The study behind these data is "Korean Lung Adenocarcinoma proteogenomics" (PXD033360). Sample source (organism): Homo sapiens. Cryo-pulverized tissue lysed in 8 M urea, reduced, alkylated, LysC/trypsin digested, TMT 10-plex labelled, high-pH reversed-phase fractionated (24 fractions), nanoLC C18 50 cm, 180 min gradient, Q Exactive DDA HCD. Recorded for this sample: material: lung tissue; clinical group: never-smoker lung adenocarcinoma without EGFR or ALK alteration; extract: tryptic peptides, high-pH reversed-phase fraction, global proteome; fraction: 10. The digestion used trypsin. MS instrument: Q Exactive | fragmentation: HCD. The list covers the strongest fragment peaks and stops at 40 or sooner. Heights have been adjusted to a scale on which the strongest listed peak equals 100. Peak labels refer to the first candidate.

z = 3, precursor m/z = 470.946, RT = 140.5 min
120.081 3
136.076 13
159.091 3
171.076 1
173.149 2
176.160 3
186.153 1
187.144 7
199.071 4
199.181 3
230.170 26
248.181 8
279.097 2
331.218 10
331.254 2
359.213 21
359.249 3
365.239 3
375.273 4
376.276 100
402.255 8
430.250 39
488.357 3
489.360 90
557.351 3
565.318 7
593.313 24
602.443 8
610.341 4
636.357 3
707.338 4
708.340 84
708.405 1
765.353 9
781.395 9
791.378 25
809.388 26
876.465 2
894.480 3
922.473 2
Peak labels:
376.28  y1 +K[TMT6plex]
489.36  y2 +I
602.44  y3 +L
359.21  b1 +[TMT6plex]-E
430.25  b2 +A
593.31  b3 +Y
708.34  b4 +D
809.39  b5 +T
922.47  b6 +L
359.25  y1-NH3
791.38  b5-H2O
331.22  a1
402.26  a2
565.32  a3
781.40  a5
894.48  a6
279.10  YD internal
136.08  imm(Y)
230.17  cleaved tag
Best candidate: [TMT6plex]-EAYDTLIK[TMT6plex], near certain, 99%
Monoisotopic mass: 1409.8172 Da
Source protein: Tumor necrosis factor receptor superfamily member 6 (FAS, P25445)
Position in protein: 289-296
Protein's organism: Homo sapiens
Neutral mass: 1409.816 Da
Residues the ladder does not order: none